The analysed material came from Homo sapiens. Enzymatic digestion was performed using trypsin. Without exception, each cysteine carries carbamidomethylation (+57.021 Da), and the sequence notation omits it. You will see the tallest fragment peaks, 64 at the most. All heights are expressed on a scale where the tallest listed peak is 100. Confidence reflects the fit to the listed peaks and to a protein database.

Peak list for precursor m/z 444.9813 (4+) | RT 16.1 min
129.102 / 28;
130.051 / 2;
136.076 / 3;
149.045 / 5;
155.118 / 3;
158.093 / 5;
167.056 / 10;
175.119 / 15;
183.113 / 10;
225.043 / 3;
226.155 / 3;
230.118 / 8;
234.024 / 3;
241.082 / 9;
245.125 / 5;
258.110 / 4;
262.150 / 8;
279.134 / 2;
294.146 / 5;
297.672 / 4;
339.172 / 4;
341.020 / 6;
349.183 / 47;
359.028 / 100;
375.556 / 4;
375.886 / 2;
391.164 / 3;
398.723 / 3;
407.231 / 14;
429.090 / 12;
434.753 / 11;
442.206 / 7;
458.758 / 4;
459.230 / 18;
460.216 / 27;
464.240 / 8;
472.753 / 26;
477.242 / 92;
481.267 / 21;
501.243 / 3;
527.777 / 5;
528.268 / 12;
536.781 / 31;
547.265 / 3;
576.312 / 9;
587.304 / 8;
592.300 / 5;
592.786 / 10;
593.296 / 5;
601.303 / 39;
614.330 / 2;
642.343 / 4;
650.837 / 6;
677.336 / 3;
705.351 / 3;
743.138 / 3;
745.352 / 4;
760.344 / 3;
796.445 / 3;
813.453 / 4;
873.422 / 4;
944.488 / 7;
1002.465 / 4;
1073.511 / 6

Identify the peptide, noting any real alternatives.
KALSRQEMQEVQSSR
Assignment confidence: 0.99
Alternative assignments: none

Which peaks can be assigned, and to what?
158.093 y1-17 | 175.119 y1 | 183.113 b2-17 | 230.118 y4-18^2+ | 245.125 y2-17 | 258.110 int. QE | 262.150 y2 | 349.183 y3 | 398.723 b7-17^2+ | 407.231 b7^2+ | 459.230 y4-18 | 460.216 y4-17 | 464.240 b8-17^2+ | 472.753 b8^2+ | 477.242 y4 | 501.243 int. SRQE | 527.777 b9-18^2+ | 528.268 b9-17^2+ | 536.781 b9^2+ | 576.312 y5 | 592.300 b10-18^2+ | 592.786 b10-17^2+ | 601.303 b10^2+ | 650.837 b11^2+ | 705.351 y6 | 813.453 b7

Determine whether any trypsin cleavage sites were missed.
The chain stayed uncut after K1 and R5, which makes 2.

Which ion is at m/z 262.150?
The peak at m/z 262.150 is y2: the last 2 residues (SR), charge 1+.

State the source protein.
Heterogeneous nuclear ribonucleoproteins A2/B1 (HNRNPA2B1, P22626), residues 186 to 200.

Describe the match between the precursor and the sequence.
A theoretical m/z of 444.9810 puts the error at +0.7 ppm.